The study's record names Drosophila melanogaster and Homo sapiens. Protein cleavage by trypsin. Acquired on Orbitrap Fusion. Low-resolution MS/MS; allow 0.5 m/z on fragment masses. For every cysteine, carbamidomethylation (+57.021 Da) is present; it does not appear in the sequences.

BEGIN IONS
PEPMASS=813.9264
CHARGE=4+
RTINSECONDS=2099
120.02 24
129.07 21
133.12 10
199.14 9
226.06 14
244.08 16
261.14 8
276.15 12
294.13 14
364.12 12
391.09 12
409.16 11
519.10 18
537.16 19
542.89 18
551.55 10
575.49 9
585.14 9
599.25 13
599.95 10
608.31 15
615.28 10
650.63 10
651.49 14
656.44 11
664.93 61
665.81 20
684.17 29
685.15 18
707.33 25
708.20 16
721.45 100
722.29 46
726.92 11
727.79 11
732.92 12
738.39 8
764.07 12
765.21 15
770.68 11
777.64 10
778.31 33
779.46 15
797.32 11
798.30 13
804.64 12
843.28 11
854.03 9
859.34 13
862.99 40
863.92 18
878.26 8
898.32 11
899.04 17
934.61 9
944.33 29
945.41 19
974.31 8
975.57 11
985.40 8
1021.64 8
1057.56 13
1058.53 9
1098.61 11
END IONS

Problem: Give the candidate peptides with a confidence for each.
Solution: ILHTAWHPEENIIAVAATNNLFIFQDKF
Conf.: secure

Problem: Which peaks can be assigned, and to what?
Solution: 120.02 = imm. F, 199.14 = a2, 294.13 = y2, 364.12 = b3, 391.09 = y3-18, 409.16 = y3, 537.16 = y4, 664.93 = b11^2+, 684.17 = y5, 721.45 = b12^2+, 778.31 = b13^2+, 797.32 = y6, 854.03 = b15-18^2+, 859.34 = b7, 862.99 = b15^2+, 898.32 = b16^2+, 944.33 = y7, 945.41 = y7 isotope, 975.57 = b18-18^2+, 1057.56 = y8, 1058.53 = y8 isotope, 1098.61 = b20^2+

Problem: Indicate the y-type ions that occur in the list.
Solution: y2, y3, y4, y5, y6, y7 and y8.

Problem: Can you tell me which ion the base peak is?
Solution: The identity of the m/z 721.45 peak is b12^2+: the first 12 residues (ILHTAWHPEENI), charge 2+.

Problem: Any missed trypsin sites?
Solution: It contains 1, located after K27.

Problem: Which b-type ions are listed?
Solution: b3, b7, b11, b12, b13, b15, b16 and b20.